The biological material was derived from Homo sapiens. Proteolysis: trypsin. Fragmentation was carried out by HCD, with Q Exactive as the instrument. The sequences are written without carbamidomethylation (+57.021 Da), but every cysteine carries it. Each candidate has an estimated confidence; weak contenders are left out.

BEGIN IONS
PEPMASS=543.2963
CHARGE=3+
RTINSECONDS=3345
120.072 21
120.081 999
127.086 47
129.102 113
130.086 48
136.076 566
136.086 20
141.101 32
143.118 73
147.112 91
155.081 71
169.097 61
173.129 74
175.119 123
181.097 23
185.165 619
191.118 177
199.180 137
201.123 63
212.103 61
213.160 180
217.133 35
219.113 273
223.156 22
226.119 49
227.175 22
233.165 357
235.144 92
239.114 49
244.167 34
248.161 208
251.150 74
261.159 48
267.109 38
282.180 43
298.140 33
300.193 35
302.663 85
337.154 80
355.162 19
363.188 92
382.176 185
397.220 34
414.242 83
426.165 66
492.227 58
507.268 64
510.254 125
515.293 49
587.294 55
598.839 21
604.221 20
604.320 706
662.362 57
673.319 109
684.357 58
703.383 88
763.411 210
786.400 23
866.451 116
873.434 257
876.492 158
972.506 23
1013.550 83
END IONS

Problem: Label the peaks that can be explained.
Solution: 175.12 is y1 | 414.24 is y4 | 515.29 is y5 | 662.36 is y6 | 763.41 is y7 | 876.49 is y8 | 1013.55 is y9 | 684.36 is y13++ | 261.16 is b2 | 397.22 is b4-H2O | 233.17 is a2 | 226.12 is int(GPA) | 298.14 is int(PAE) | 355.16 is int(GPAE) | 120.08 is Imm-F

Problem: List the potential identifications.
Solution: FLGPAEHLTFTPAAR, 90%